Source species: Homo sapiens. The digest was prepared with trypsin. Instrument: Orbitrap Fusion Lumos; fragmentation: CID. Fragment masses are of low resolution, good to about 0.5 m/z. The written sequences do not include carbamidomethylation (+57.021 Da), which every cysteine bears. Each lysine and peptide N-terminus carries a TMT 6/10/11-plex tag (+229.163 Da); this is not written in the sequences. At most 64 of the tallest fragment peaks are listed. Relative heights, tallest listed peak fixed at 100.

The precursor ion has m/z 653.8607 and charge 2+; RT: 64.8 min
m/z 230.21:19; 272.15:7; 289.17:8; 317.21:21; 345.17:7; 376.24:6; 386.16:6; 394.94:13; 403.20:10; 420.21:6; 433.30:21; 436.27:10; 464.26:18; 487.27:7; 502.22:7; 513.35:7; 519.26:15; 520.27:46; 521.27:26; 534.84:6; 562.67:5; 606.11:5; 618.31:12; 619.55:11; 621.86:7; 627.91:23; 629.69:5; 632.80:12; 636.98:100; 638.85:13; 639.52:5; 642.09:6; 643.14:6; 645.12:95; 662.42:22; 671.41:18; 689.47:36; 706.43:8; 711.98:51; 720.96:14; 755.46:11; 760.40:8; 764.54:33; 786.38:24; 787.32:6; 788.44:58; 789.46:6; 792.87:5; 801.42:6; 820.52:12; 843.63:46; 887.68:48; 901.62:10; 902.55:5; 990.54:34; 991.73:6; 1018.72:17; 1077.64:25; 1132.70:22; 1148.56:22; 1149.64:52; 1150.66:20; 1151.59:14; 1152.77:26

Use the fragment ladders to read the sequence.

The neutral mass of the precursor (m/z 653.8607, 2+) is 1305.707 Da.

The y series is read from the C-terminus and starts from water plus a proton (19.018):
y ion 420.21: +401.19 = a gap (residues unknown)
y ion 519.26: +99.05 = V
y ion 689.47: +170.21 = tentatively A + V, or G + L/I, order unknown
y ion 786.38: +96.91 = P
y ion 843.63: +57.25 = G
y ion 990.54: +146.91 = F
Difference between MH+ and the last y ion: 316.17 = S with the terminal +229.16

From the N-terminus, the b series, with one proton (1.007) as its origin:
b1 317.21: +316.20 = S with the terminal +229.16
b2 464.26: +147.05 = F
b ion 788.44: +324.18 = a gap (residues unknown)
b ion 887.68: +99.24 = V
b ion 1018.72: +131.04 = M
b ion 1132.70: +113.98 = N
(MH+ - H2O) less the final b ion: 156.00 = R

That gives SFGP(170.21 Da)VMNR; these steps do not settle the rest.

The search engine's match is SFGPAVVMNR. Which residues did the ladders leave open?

AV accounts for the 170.21 gap (calc. 170.106).
Whole peptide: calculated 1305.707 Da, measured 1305.707.

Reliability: firm
Interpreted peaks: 272.15 [y2-NH3] | 289.17 [y2 or a1] | 317.21 [b1] | 345.17 [y6++] | 403.20 [y3-NH3] | 420.21 [y3] | 436.27 [a2] | 464.26 [b2] | 502.22 [y4-NH3] | 519.26 [y4] | 618.31 [y5 or b4] | 645.12 [parent-H2O++] | 671.41 [b5-H2O] | 689.47 [y6] | 760.40 [a6] | 786.38 [y7] | 787.32 [y7 13C] | 788.44 [b6] | 789.46 [b6 13C] | 843.63 [y8] | 887.68 [b7] | 990.54 [y9] | 991.73 [y9 13C] | 1018.72 [b8] | 1132.70 [b9]